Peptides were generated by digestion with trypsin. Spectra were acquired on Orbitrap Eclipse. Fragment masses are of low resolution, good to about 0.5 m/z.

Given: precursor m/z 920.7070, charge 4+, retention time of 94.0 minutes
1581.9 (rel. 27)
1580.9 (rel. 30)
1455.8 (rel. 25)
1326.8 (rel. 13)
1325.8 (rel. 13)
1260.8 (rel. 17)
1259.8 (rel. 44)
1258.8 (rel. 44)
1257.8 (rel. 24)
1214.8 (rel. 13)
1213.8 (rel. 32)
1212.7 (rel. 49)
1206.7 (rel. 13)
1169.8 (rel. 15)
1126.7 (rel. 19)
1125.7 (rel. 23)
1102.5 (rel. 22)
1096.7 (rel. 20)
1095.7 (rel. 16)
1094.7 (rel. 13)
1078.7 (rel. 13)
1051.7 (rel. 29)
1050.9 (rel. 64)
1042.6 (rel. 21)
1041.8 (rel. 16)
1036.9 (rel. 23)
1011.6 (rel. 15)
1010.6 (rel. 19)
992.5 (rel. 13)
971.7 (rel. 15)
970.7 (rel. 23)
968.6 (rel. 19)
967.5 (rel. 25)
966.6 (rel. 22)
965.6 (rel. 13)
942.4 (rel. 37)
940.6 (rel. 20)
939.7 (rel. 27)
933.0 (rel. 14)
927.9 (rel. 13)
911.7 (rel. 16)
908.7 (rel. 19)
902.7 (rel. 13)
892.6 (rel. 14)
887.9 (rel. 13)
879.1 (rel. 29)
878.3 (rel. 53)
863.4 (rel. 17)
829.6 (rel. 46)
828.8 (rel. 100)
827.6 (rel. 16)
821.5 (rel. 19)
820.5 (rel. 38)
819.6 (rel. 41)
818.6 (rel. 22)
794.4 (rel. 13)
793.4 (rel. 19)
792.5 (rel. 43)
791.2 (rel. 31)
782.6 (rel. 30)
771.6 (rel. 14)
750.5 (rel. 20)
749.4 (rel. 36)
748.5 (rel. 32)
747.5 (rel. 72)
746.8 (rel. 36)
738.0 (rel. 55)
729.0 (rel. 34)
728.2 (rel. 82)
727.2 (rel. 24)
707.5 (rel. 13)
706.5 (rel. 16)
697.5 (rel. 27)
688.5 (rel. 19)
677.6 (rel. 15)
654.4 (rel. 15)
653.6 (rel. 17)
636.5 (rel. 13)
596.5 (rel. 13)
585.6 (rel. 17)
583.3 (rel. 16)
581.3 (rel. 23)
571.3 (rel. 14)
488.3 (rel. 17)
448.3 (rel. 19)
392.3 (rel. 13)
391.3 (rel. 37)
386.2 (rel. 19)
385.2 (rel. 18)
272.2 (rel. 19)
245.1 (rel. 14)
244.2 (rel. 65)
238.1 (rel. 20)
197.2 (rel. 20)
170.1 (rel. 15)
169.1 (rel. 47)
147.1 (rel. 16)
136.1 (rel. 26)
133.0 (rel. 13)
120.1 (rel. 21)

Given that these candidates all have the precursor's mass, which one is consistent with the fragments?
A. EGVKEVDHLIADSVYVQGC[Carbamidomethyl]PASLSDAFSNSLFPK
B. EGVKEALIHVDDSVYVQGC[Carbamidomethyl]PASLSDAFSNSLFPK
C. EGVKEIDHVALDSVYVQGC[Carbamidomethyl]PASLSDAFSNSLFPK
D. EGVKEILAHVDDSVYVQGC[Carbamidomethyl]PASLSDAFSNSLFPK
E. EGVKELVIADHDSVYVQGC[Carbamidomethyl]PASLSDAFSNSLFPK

C
Compare the matched b and y ions: 25 for A, 26 for B, 29 for C, 27 for D and 25 for E.

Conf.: firm, 99%
Labelled peaks: 147.1 (y1), 244.2 (y2), 391.3 (y3), 792.5 (y7), 939.7 (y8), 1010.6 (y9), 1125.7 (y10), 1212.7 (y11), 1325.8 (y12), 1580.9 (y15), 791.2 (y15^2), 1094.7 (y20^2), 272.2 (b5^2), 771.6 (b7), 1078.7 (b10), 596.5 (b11^2), 697.5 (b13^2), 828.8 (b15^2), 878.3 (b16^2), 942.4 (b17^2), 1050.9 (b19^2), 169.1 (b2-H2O), 933.0 (b17-H2O^2), 1041.8 (b19-H2O^2), 386.2 (b7^2 or a4), 688.5 (y6-NH3 or b13-H2O^2), 908.7 (b8 or b26-H2O^3), 970.7 (b18^2 or y27^3), 992.5 (y9-H2O or b28^3), 120.1 (Imm-F), 136.1 (Imm-Y), 392.3 (y3 M+1), 793.4 (y7 M+1), 940.6 (y8 M+1), 1011.6 (y9 M+1), 1126.7 (y10 M+1), 1213.8 (y11 M+1), 1326.8 (y12 M+1), 1581.9 (y15 M+1)